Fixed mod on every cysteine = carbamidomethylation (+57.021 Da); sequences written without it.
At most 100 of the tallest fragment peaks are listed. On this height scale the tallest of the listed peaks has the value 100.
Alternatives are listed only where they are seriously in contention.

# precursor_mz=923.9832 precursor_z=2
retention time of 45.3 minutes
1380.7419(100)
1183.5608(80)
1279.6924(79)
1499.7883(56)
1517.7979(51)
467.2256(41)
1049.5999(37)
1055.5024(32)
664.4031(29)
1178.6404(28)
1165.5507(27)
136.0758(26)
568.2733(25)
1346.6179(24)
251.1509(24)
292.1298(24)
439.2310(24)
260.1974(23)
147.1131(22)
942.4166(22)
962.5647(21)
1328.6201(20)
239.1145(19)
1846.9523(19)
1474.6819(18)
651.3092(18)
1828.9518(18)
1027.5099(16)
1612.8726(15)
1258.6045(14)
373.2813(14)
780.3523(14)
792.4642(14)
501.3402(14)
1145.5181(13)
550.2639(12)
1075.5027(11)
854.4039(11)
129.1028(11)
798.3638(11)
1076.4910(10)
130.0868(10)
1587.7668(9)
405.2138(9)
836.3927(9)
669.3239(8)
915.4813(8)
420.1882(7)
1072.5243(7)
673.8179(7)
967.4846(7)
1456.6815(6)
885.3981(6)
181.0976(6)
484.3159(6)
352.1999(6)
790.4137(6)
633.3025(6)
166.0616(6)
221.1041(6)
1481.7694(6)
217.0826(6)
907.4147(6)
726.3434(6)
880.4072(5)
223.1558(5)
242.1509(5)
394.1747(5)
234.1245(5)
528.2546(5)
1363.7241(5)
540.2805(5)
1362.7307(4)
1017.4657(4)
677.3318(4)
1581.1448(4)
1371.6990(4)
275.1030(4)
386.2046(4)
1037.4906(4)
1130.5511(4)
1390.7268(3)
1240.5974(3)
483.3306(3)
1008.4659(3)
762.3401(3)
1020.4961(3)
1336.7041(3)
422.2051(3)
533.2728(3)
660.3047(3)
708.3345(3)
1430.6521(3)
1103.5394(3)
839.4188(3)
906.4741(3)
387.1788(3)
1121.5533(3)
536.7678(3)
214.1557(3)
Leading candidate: TDIHTTESGLQYQIIK (99%)
Modified residues: none
Monoisotopic mass: 1845.9472 Da
Observed mass: 1845.952 Da
Residues whose order the peaks leave open: T1-D2
Peak annotations: 129.1028 [y1-18], 130.0868 [y1-17], 136.0758 [immonium Y], 147.1131 [y1], 214.1557 [LQ-28 internal], 217.0826 [b2], 221.1041 [HT-18 internal], 223.1558 [IH-28 internal], 239.1145 [HT internal], 242.1509 [LQ internal], 251.1509 [IH internal], 260.1974 [y2], 292.1298 [QY internal], 352.1999 [IHT internal], 373.2813 [y3], 386.2046 [SGLQ internal], 405.2138 [LQY internal], 420.1882 [QYQ internal], 439.2310 [a4], 467.2256 [b4], 483.3306 [y4-18], 484.3159 [y4-17], 501.3402 [y4], 528.2546 [b10(2+)], 533.2728 [LQYQ internal], 540.2805 [a5], 550.2639 [b5-18], 568.2733 [b5], 651.3092 [b6-18], 664.4031 [y5], 669.3239 [b6], 673.8179 [b12(2+)], 780.3523 [b7-18], 792.4642 [y6], 798.3638 [b7], 885.3981 [b8], 942.4166 [b9], 962.5647 [y8], 1027.5099 [a10], 1037.4906 [b10-18], 1049.5999 [y9], 1055.5024 [b10], 1165.5507 [b11-18], 1178.6404 [y10], 1183.5608 [b11], 1279.6924 [y11], 1328.6201 [b12-18], 1346.6179 [b12], 1362.7307 [y12-18], 1363.7241 [y12-17], 1380.7419 [y12], 1456.6815 [b13-18], 1474.6819 [b13], 1499.7883 [y13-18], 1517.7979 [y13], 1587.7668 [b14], 1612.8726 [y14-18], 1846.9523 [precursor]

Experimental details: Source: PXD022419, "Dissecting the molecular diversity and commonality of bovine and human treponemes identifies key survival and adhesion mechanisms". Sample details: organism: Treponema phagedenis; material: cell pellet. Protease used: trypsin. Mass spectrometer used: Q Exactive.